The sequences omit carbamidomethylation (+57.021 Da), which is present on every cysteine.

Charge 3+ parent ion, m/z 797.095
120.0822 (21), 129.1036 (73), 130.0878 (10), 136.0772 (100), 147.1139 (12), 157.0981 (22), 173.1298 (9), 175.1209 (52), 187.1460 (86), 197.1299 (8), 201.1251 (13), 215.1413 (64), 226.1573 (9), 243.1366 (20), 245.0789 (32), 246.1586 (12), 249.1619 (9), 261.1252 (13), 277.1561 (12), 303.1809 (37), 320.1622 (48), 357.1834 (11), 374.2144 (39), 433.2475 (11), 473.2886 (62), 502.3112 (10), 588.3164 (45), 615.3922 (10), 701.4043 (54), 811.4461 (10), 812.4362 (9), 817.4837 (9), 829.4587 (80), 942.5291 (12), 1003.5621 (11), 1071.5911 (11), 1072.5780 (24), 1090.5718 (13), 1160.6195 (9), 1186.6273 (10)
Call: unknown
Measured neutral mass: 2388.263 Da

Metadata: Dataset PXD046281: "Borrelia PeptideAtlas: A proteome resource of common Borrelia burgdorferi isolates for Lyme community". This sample is of Borreliella burgdorferi origin. Sample details: strain: B31; time: stationary phase; method: Q Exactive.